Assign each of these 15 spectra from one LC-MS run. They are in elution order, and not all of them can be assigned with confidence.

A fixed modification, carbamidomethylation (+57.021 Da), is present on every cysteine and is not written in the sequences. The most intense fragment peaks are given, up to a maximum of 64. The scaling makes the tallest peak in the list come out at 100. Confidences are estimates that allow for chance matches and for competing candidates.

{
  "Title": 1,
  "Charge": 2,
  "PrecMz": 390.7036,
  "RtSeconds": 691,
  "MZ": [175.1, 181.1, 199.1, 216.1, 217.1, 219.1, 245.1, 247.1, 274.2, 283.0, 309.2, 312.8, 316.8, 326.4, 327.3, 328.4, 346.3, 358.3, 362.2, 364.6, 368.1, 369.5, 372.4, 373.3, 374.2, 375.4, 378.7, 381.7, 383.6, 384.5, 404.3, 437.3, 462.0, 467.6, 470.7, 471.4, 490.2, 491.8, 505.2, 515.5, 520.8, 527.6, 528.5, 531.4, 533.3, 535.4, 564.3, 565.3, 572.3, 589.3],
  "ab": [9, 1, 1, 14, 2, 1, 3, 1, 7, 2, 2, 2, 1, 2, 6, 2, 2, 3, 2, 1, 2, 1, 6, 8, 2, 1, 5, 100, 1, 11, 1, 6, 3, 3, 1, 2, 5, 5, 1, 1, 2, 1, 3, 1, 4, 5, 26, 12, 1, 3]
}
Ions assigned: no ion series assigned
Suggested sequence: no reliable match

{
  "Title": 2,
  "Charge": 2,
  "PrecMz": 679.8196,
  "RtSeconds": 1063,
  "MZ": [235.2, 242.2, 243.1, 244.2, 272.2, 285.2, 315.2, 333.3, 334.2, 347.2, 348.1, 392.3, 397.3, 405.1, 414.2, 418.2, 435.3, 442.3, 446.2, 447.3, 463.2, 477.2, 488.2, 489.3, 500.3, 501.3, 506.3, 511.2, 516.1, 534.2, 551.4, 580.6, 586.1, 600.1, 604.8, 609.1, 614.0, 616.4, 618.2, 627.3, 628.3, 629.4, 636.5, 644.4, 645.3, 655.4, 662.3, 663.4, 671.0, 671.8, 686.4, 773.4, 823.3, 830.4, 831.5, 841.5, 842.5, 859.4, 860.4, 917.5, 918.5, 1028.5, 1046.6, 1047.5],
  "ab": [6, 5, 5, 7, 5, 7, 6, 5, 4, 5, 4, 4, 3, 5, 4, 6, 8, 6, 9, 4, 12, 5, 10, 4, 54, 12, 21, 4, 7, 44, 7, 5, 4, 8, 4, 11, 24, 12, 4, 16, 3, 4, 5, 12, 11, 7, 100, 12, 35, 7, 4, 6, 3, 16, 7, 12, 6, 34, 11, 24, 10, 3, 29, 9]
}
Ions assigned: no ion series assigned
Suggested sequence: no peptide assigned

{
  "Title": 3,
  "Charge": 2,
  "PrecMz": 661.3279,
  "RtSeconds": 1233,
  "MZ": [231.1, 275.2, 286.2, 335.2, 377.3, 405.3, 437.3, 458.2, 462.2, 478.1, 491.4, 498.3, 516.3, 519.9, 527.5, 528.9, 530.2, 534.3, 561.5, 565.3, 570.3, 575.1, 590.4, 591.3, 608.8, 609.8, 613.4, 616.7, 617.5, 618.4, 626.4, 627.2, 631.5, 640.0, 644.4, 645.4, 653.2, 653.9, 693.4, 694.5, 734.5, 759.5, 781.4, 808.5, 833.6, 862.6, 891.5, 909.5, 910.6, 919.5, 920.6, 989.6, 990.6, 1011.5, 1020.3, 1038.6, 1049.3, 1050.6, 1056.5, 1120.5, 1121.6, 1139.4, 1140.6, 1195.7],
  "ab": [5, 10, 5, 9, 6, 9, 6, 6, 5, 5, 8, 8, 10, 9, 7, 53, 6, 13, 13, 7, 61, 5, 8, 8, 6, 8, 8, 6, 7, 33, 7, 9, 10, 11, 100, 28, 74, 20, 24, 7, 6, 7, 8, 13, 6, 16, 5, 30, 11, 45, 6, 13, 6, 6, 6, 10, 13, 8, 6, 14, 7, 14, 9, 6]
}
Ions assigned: no ion series assigned
Suggested sequence: not identified

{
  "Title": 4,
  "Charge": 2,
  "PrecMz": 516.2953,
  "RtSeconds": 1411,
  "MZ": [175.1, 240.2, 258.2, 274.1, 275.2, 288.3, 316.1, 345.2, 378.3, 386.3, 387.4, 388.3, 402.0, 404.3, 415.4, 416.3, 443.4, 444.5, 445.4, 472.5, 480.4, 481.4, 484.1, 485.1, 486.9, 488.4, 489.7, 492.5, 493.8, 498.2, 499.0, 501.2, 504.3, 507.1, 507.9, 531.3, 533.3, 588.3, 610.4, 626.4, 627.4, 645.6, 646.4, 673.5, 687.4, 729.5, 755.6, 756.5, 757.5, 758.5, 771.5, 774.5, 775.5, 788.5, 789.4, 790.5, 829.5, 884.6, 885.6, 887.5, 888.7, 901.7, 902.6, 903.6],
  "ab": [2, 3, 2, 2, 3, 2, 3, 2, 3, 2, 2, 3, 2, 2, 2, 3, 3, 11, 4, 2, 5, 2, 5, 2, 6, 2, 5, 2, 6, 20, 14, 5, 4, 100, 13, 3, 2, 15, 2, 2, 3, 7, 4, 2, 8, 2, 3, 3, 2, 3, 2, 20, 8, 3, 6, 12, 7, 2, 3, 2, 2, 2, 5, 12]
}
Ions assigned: no ion series assigned
Suggested sequence: unidentified

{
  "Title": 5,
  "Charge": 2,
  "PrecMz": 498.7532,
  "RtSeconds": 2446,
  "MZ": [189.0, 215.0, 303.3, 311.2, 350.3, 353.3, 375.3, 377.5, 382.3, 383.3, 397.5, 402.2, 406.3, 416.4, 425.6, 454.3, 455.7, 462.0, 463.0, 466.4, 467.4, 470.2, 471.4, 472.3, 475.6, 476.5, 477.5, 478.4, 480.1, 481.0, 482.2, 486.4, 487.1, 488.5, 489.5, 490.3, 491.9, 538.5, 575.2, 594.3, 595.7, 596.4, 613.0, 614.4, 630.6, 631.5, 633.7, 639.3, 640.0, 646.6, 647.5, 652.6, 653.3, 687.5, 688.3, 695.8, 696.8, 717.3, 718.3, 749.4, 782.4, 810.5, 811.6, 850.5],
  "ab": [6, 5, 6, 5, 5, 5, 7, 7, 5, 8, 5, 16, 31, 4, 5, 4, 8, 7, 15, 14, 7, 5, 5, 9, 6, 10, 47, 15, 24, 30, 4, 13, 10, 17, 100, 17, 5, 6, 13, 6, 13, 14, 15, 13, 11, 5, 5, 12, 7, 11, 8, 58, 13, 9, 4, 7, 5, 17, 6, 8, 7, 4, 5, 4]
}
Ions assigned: no ion series assigned
Suggested sequence: unidentified

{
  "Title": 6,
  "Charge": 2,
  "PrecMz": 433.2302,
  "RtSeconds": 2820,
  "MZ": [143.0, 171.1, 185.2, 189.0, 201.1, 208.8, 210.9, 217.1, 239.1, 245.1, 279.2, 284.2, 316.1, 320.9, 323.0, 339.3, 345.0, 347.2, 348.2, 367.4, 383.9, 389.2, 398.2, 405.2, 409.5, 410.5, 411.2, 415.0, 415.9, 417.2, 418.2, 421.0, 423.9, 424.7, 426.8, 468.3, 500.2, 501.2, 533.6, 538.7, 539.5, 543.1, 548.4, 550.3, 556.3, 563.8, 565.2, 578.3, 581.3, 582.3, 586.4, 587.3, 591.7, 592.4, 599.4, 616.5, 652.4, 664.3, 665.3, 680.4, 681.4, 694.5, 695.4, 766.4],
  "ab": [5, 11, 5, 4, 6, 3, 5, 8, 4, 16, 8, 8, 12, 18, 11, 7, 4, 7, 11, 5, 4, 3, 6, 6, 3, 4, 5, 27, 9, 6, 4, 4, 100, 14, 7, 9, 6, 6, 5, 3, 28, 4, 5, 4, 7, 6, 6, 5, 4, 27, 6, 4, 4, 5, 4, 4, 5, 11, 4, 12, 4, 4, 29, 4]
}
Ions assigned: no ion series assigned
Suggested sequence: unidentified

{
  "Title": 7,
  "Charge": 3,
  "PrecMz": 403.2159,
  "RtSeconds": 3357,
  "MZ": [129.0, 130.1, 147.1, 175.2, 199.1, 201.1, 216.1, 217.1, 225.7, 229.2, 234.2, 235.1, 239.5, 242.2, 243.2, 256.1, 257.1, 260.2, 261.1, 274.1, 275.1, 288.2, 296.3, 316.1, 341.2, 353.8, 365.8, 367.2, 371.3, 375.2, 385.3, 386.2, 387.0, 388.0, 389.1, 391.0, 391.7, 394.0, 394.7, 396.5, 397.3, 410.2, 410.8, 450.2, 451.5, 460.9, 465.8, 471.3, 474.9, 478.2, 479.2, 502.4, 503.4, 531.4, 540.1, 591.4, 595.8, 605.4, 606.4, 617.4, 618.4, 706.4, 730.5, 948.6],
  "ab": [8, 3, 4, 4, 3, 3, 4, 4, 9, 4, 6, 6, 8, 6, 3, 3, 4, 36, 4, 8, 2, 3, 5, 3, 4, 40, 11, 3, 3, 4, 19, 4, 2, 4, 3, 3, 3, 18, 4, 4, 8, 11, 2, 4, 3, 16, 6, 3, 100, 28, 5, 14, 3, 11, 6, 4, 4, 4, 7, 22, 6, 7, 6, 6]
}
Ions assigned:
ion	m/z
y1	147.1
y2 or b2	260.2
b6+++ or y6+++	274.1
y8-H2O+++	353.8
b6++	410.2
y7++ or b7++	474.9
b8++	531.4
Suggested sequence: MKQM[Oxidation]QREIK
ID confidence: very weak

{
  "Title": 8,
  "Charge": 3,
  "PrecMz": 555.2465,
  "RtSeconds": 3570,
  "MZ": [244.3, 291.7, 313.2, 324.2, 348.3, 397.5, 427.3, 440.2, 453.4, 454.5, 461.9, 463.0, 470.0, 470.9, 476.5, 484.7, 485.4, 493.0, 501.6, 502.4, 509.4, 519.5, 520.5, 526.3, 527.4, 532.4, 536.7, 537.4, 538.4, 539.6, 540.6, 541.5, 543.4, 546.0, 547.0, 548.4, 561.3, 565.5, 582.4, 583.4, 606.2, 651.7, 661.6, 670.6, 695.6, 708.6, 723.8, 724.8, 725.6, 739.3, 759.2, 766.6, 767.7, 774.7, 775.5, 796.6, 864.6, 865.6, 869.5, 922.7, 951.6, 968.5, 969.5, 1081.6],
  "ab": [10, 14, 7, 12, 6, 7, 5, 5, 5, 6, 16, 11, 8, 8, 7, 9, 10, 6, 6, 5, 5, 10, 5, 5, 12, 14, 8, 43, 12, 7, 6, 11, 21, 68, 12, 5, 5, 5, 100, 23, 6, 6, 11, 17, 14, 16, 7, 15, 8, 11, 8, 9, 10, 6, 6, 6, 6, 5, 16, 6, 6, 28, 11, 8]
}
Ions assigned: no ion series assigned
Suggested sequence: none found

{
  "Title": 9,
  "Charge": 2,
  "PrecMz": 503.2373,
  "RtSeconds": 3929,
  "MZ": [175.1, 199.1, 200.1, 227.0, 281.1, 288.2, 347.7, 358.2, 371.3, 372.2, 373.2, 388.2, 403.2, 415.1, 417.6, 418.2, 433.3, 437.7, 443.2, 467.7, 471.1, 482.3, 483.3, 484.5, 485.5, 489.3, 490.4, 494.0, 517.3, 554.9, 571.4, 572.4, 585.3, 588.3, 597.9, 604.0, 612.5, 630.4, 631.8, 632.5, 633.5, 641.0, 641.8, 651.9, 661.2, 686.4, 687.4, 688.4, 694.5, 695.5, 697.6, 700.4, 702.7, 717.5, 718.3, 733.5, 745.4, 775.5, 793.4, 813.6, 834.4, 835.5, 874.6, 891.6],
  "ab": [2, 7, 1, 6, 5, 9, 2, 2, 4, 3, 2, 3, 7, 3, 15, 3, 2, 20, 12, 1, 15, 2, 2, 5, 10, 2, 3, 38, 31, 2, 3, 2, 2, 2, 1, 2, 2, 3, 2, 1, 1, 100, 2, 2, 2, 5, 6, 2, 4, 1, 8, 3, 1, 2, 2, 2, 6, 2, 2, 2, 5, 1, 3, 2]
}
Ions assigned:
ion	m/z
y1	175.1
y2	288.2
y3	403.2
b4-H2O	471.1
precursor-H2O++	494.0
y4	517.3
y5	630.4
b6-H2O	700.4
y6	745.4
Suggested sequence: EMDINDLR
ID confidence: strong
Precursor mass error: +0.3 ppm

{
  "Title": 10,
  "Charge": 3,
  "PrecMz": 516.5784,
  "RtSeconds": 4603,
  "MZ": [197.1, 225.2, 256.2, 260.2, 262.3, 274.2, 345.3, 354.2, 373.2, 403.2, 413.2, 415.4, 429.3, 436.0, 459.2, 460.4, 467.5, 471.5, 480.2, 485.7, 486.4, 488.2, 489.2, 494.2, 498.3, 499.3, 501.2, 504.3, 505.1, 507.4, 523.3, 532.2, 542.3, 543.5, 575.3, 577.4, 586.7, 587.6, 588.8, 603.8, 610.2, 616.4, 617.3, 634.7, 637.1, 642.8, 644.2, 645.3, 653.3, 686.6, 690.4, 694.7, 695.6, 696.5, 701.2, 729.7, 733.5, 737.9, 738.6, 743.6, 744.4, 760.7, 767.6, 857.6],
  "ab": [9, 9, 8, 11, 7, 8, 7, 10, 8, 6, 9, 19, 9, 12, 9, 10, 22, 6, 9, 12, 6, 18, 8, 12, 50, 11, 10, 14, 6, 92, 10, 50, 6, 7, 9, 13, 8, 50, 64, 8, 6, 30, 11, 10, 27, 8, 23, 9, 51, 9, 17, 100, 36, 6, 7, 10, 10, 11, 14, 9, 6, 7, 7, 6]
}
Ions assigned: no ion series assigned
Suggested sequence: not identified

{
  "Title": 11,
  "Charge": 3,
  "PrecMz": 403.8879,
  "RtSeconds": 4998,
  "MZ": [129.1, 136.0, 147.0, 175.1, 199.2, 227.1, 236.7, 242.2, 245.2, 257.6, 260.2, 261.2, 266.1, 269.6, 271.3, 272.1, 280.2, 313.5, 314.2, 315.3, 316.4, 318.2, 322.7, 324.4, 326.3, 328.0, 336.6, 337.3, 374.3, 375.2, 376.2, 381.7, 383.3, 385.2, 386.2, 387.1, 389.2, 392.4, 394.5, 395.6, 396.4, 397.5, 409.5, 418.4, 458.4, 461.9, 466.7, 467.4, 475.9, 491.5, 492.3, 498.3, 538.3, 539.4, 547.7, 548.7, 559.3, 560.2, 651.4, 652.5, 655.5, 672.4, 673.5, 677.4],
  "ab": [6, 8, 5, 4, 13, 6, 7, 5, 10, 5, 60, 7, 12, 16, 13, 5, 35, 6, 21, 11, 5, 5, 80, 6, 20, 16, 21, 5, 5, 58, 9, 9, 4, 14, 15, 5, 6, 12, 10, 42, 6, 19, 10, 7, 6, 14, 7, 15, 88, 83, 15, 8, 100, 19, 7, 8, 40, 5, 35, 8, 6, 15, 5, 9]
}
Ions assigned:
ion	m/z
imm. Y	136.0
y1	175.1
y2-NH3	245.2
b5-H2O++	271.3
b5++	280.2
y5++	326.3
b6++	336.6
y3	375.2
y3 isotope	376.2
b7++	418.4
y4	538.3
y4 isotope	539.4
b5	559.3
b5 isotope	560.2
y5	651.4
y5 isotope	652.5
b6	672.4
b6 isotope	673.5
Suggested sequence: QGHHVIYLSR
ID confidence: very weak
Other candidates: QGHHVYILSR, very weak
The peaks leave doubt about the order of one residue pair.

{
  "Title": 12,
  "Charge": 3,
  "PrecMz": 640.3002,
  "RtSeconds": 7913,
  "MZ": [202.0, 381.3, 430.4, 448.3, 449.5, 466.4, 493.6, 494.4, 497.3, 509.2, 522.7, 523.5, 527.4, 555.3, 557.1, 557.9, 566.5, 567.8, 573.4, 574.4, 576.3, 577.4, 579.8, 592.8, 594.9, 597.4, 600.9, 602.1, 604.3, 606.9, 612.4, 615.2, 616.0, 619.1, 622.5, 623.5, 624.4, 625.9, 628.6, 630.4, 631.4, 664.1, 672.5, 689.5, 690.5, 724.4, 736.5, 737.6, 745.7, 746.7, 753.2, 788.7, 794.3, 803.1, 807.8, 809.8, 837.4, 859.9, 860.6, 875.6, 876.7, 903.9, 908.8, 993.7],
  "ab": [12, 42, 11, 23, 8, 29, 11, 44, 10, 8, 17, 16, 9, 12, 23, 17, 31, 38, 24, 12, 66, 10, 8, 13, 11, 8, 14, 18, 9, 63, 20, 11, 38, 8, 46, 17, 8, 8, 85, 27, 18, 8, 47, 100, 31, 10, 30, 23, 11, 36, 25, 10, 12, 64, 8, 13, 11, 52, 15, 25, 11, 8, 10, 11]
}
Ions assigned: no ion series assigned
Suggested sequence: unidentified

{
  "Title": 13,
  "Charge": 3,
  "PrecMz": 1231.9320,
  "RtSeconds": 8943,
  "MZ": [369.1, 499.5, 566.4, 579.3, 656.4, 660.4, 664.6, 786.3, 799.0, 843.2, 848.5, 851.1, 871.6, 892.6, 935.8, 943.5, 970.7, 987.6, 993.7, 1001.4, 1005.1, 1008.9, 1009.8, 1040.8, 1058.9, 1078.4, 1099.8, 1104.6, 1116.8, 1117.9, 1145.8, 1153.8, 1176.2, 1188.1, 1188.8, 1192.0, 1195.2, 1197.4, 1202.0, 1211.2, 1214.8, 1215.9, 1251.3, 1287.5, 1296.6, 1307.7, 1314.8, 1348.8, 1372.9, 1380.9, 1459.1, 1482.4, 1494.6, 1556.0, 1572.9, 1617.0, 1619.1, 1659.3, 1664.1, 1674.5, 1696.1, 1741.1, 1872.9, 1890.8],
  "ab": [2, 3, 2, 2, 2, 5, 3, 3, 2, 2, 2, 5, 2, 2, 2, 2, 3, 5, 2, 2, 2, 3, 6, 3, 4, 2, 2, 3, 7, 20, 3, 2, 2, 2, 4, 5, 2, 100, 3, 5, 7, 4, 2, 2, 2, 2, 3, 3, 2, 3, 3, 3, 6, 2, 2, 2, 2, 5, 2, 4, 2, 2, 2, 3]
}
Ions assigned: no ion series assigned
Suggested sequence: unknown

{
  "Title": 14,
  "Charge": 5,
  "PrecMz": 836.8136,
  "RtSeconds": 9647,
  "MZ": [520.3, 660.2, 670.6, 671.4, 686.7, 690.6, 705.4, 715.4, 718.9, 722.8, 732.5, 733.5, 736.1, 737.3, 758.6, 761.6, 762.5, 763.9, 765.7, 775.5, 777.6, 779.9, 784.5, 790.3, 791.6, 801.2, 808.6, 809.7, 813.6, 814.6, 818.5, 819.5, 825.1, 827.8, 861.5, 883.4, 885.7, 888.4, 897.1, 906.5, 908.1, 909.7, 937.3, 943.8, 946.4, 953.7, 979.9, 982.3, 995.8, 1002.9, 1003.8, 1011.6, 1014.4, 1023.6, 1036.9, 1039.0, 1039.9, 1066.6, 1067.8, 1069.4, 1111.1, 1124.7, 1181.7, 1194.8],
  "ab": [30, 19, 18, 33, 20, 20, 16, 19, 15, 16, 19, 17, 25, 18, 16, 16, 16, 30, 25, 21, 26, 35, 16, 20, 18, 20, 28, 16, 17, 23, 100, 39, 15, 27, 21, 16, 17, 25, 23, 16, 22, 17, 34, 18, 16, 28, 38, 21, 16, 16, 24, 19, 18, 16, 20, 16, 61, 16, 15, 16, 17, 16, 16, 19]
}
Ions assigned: no ion series assigned
Suggested sequence: no reliable match

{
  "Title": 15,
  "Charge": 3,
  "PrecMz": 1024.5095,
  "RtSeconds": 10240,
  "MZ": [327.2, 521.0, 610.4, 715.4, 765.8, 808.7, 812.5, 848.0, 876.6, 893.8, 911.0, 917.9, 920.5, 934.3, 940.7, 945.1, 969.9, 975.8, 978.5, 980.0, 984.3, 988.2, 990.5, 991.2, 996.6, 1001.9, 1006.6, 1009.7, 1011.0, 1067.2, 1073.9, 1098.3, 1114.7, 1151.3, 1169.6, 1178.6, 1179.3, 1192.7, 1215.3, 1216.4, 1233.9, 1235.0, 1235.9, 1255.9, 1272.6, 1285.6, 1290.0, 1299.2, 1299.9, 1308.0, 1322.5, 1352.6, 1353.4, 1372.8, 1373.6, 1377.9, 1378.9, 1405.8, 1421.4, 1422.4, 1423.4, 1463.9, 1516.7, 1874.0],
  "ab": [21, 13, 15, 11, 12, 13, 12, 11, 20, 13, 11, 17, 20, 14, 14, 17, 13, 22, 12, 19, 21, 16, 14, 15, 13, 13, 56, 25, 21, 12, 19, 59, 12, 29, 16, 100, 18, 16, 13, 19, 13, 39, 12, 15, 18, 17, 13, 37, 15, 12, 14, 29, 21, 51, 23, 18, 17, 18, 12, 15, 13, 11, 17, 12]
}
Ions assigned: no ion series assigned
Suggested sequence: no peptide assigned

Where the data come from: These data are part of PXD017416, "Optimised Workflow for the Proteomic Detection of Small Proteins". Sample organism: Bacillus subtilis subsp. subtilis str. 168. Proteins were digested with trypsin. Fragmentation method: CID. Fragment masses are of low resolution, good to about 0.5 m/z.